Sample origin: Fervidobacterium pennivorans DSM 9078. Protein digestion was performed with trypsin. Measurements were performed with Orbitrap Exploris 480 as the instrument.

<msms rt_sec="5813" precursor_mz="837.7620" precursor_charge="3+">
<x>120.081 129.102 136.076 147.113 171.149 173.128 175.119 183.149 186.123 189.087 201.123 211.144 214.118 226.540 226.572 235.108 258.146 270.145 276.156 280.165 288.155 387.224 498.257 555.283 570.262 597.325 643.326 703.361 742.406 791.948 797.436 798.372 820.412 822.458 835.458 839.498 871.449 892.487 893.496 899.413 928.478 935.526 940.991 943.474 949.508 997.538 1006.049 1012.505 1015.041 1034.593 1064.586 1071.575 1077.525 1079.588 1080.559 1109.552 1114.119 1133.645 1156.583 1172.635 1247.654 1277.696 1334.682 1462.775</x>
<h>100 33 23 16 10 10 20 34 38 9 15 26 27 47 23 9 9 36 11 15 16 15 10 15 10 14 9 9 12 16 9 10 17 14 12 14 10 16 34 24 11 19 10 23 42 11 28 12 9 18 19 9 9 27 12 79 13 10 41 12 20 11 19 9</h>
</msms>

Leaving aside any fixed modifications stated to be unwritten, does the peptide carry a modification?
No modification to report.

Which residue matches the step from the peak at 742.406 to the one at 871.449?
Gap: 129.043 | Match: glutamate (E) | Residue mass: 129.043

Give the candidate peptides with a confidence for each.
NVSDKVVEGIDFVPLTVEYMEK
Confidence: 0.99

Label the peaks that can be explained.
120.081: imm F; 1109.552: y9; 1156.583: b11; 186.123: a2; 129.102: y1-H2O; 214.118: b2; 899.413: y7; 136.076: imm Y; 147.113: y1; 555.283: y9²⁺; 742.406: b7; 1012.505: y8; 276.156: y2; 928.478: b9; 871.449: b8; 570.262: y4; 798.372: y6; 643.326: b12-H2O²⁺; 258.146: y2-H2O; 703.361: internal PLTVEY

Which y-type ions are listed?
y1, y2, y4, y6, y7, y8 and y9.

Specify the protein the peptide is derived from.
Polyribonucleotide nucleotidyltransferase (pnp, H9U9Z9), residues 44 to 65.